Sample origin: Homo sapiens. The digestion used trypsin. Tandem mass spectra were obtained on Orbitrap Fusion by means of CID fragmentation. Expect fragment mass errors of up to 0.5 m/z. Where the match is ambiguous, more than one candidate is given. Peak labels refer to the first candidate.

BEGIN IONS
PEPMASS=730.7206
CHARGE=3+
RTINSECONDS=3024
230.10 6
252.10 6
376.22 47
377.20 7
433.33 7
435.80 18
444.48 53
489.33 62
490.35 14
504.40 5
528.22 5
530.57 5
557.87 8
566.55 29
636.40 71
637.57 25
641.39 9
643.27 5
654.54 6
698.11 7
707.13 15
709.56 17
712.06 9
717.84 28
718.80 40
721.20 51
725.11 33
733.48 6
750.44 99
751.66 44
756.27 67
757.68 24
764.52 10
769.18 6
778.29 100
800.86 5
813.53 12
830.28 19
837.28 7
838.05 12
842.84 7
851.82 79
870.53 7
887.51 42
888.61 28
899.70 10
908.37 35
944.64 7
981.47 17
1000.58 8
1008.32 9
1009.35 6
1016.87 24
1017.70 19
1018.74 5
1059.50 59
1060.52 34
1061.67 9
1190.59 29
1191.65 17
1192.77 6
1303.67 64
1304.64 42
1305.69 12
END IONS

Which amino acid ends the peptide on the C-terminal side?
Lysine (K)

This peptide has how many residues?
Peptide length = 16 residues.

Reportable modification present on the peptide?
Yes, the peptide carries a TMT 6/10/11-plex tag on the N-terminus and a TMT 6/10/11-plex tag on K16.

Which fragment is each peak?
376.22 (y1 +K(tmt)); 489.33 (y2 +L); 636.40 (y3 +F); 750.44 (y4 +N); 887.51 (y5 +H); 444.48 (y5 2+); 1000.58 (y6 +L); 566.55 (y7 2+ +M); 717.84 (y10 2+ +GMD); 528.22 (b4); 641.39 (b5 +L); 756.27 (b6 +D); 813.53 (b7 +G); 1059.50 (b9 +MD); 1190.59 (b10 +M); 1303.67 (b11 +L); 721.20 (b12 2+ +H); 778.29 (b13 2+ +N); 851.82 (b14 2+ +F); 908.37 (b15 2+ +L); 733.48 (y4-NH3); 870.53 (y5-NH3); 643.27 (b11-H2O 2+); 712.06 (b12-H2O 2+); 377.20 (y1 M+1); 490.35 (y2 M+1); 637.57 (y3 M+1); 888.61 (y5 M+1); 1060.52 (b9 M+1); 1191.65 (b10 M+1); 1304.64 (b11 M+1)

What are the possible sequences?
(tmt)-PGGSLDGMDMLHNFLK(tmt)
Chance of being right: 99%

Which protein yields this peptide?
Neurolysin, mitochondrial (NLN, Q9BYT8), residues 672 to 687.